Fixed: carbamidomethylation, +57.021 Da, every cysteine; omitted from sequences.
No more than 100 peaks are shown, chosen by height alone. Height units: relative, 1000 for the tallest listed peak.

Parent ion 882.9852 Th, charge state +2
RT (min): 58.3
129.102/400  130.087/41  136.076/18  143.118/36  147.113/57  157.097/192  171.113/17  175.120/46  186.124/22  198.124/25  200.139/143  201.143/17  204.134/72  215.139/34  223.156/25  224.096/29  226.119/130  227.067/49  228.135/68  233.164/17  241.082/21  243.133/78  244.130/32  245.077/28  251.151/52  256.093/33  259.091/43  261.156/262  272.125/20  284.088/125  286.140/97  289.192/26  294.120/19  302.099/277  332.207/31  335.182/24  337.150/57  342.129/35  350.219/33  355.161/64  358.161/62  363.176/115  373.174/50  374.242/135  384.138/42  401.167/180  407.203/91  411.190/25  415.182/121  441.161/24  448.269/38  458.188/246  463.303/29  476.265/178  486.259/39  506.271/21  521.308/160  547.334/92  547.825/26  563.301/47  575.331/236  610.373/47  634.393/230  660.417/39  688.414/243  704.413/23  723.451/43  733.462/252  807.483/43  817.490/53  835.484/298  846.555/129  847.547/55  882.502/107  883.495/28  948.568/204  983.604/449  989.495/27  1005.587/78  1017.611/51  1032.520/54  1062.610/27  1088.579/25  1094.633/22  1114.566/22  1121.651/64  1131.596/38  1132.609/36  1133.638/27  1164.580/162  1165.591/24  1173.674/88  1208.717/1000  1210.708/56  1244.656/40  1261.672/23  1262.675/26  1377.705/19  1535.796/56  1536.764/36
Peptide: [Carbamyl]-IEDGVPQHLVLFLGGK, probability 0.90
PTMs: carbamylation on the N-terminus; Molecular formula: C81H129N21O23; Explained intensity: 63%; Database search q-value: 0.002; Protein's organism: Mus musculus; Measured neutral mass: 1763.956 Da; Order not shown by the fragments: P6-Q7, H8-L9
Peak assignments: y1 at 147.113, y2 at 204.134, y3 at 261.156, y4 at 374.242, y5 at 521.308, y6 at 634.393, y7 at 733.462, y9 at 983.604, y11 at 1208.717, b1 at 157.097, b2 at 286.140, b3 at 401.167, b4 at 458.188, b9 at 1032.520, b11 at 1244.656, y1-NH3 at 130.087, y2-H2O at 186.124, y3-NH3 at 244.130, y10-NH3 at 1094.633, y10-NH3(2+) at 547.825, a1 at 129.102, a3 at 373.174, internal LG-CO at 143.118, internal LG at 171.113, internal PQ-CO at 198.124, internal HL-CO at 223.156, internal PQ at 226.119, internal ED-H2O at 227.067, internal LGG at 228.135, internal ED at 245.077, internal HL at 251.151, internal DGV at 272.125, internal EDG-H2O at 284.088, internal EDG at 302.099, internal HLV at 350.219, internal PQH at 363.176, internal HLVL at 463.303, internal PQHL at 476.265, internal PQHLV at 575.331, internal PQHLVL at 688.414

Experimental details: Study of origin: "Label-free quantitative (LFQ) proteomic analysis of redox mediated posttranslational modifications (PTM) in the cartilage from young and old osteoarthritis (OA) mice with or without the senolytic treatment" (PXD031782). Organism(s): Mus musculus. Sample conditions: strain: C57BL/6; material: knee joint cartilage; health: osteoarthritis (anterior cruciate ligament transection). The protein sample was treated with trypsin for digestion. Run on Q Exactive HF.